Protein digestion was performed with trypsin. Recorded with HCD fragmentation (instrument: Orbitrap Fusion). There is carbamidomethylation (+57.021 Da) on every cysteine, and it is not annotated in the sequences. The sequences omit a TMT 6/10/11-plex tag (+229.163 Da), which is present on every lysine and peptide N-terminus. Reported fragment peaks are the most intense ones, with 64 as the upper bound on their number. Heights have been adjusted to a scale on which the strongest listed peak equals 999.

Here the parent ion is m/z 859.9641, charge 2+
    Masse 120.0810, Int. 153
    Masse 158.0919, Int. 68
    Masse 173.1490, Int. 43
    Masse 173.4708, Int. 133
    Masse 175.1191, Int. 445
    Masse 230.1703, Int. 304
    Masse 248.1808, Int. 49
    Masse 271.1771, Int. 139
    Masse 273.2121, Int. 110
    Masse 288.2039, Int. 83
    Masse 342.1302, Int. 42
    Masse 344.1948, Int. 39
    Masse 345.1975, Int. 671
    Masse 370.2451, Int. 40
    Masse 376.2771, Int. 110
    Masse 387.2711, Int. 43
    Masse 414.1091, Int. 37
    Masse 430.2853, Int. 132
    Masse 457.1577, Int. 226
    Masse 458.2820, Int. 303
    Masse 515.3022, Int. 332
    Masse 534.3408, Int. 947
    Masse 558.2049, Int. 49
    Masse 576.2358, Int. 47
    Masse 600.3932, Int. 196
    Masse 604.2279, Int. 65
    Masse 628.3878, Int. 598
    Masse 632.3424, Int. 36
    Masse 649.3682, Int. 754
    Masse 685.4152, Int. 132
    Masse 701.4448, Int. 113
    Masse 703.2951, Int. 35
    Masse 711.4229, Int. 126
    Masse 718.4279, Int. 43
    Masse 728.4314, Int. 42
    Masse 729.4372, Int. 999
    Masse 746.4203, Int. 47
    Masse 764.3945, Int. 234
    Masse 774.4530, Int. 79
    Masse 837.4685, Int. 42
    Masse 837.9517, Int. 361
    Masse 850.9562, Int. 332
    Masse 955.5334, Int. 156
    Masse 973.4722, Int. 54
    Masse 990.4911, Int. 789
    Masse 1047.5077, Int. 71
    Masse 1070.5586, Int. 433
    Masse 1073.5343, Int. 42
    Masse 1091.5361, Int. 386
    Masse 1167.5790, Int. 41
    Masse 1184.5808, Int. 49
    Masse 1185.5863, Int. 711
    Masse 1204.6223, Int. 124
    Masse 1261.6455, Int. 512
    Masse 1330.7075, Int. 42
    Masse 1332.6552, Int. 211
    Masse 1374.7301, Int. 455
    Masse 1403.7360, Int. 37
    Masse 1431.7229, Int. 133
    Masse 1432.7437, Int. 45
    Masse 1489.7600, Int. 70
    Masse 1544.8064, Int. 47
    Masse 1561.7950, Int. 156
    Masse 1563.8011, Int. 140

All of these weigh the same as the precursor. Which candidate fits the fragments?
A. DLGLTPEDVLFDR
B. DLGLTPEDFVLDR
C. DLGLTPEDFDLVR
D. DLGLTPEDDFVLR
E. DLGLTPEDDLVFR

DLGLTPEDDFVLR, option D. Matching b and y ions: 16 for A, 16 for B, 18 for C, 22 for D and 18 for E.

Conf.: confident
Assignments:
- 729.4372: b5
- 534.3408: y4
- 990.4911: y8
- 649.3682: y5
- 1185.5863: b9
- 345.1975: b1
- 628.3878: b4
- 1261.6455: y11
- 1374.7301: y12
- 175.1191: y1
- 1070.5586: b8
- 1091.5361: y9
- 850.9562: prec-18^2
- 515.3022: b3
- 230.1703: whole tag
- 458.2820: b2
- 764.3945: y6
- 457.1577: PEDD internal
- 1332.6552: b10
- 600.3932: a4
- 955.5334: b7
- 120.0810: imm. F
- 271.1771: y2-17
- 1431.7229: b11
- 430.2853: a2
- 711.4229: b5-18
- 1204.6223: y10
- 701.4448: a5
- 288.2039: y2
- 158.0919: y1-17
- 604.2279: PEDDF internal
- 973.4722: y8-17
- 1544.8064: b12
- 387.2711: y3
- 342.1302: PED internal
- 1073.5343: y9-18
- 1167.5790: b9-18
- 370.2451: y3-17
- 1403.7360: a11
- 632.3424: y5-17
- 703.2951: PEDDFV internal